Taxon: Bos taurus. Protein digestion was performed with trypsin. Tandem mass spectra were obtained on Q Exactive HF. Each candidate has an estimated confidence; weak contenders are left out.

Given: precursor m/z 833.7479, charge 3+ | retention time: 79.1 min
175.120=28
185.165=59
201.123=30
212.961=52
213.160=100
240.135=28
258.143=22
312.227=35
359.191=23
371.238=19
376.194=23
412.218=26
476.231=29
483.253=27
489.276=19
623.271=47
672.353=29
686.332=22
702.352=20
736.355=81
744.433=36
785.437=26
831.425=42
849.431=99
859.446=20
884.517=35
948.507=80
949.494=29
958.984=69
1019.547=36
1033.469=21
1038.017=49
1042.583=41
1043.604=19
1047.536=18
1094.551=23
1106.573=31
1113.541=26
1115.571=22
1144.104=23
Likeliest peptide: GTVTAANSSFLTDGASAVLIM[Oxidation]AEEK
Match confidence: 90%
Competing matches: nothing close
Mods: oxidation on M21 | Theoretical neutral mass: 2498.2210 Da | Precursor error: +0.3 ppm | From protein: Trifunctional enzyme subunit beta, mitochondrial (HADHB, O46629) | Specificity: one end was not made by the enzyme
Peak assignments:
int. VL-CO	185.17
int. TV	201.12
int. VL	213.16
b3-H2O+	240.14
b3+	258.14
b4+	359.19
b5-H2O+	412.22
y4+	476.23
b6-H2O+	483.25
y5+	623.27
y6-CH4SO+	672.35
b8+	702.35
y6+	736.36
y7-CH4SO+	785.44
y7-H2O+	831.43
y7+	849.43
y8+	948.51
y9+	1019.55
y10-CH4SO+	1042.58
y10+	1106.57